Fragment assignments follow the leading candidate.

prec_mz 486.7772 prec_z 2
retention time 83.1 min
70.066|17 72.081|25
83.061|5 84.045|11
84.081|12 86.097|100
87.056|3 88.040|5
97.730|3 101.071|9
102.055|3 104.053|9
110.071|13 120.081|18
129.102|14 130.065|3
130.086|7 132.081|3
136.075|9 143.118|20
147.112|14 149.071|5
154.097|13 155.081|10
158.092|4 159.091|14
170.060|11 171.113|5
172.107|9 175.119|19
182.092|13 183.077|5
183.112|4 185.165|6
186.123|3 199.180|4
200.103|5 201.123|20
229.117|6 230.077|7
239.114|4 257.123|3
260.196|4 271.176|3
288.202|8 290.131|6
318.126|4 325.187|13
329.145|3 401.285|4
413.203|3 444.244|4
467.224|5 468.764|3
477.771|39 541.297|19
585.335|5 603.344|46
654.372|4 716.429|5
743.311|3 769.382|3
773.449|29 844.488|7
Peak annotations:
175.12,y1 +R
288.20,y2 +L
401.29,y3 +L
603.34,y5 +DS
716.43,y6 +I
773.45,y7 +G
844.49,y8 +A
200.10,b2 +QA
257.12,b3 +G
158.09,y1-NH3
271.18,y2-NH3
585.34,y5-H2O
182.09,b2-H2O
183.08,b2-NH3
239.11,b3-H2O
467.22,b5-H2O
101.07,a1
172.11,a2
477.77,p-H2O++
143.12,int GI-CO
171.11,int GI
183.11,int SL-H2O
201.12,int SL
229.12,int ID
84.05,imm Q-NH3
86.10,imm L/I
88.04,imm D
Putative peptide: QAGIDSLLR - confident
Modifications: none
Theoretical neutral mass: 971.5400 Da
Cleavages seen: 7 of 8
Protein match: Trafficking protein particle complex subunit 4 (Trappc4, Q9ES56)
Residues: 163-171
Taxon: Mus musculus
Residues the ladder does not order: D5-S6

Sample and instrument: The sample under study is from Mus musculus. Digested with trypsin. Precursors were fragmented using HCD; instrument: Q Exactive Plus.